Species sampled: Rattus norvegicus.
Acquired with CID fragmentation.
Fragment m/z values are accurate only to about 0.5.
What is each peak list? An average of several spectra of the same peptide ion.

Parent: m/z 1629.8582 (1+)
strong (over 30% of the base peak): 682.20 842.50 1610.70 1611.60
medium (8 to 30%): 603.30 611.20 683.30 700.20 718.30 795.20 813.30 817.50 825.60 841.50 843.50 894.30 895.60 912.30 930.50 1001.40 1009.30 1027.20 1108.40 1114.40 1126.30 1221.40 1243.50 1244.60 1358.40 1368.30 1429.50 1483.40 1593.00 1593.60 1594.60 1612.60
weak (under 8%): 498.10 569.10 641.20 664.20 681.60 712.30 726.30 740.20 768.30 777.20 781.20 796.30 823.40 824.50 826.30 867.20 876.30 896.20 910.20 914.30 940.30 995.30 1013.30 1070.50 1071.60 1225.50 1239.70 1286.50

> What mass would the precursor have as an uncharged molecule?
By the relation M = (m/z − 1.00728) × 1, M is 1628.851 Da.

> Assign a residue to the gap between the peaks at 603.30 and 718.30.
Gap: 115.00 | Match: aspartate (D) | Residue mass: 115.03

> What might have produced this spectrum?
SLADELALVDVLEDK, firm

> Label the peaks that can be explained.
y5 603.30
b7-H2O 682.20
b7-H2O iso1 683.30
b7 700.20
y6 718.30
b8-H2O 795.20
b8-H2O iso1 796.30
b8 813.30
b9-H2O 894.30
b9 or y8-H2O 912.30
y8 930.50
y9 1001.40
b10-H2O 1009.30
b10 1027.20
b11-H2O 1108.40
y10 1114.40
b11 1126.30
b12-H2O 1221.40
y11 1243.50
y11 iso1 1244.60
y12 1358.40
y13 1429.50
precursor-H2O 1611.60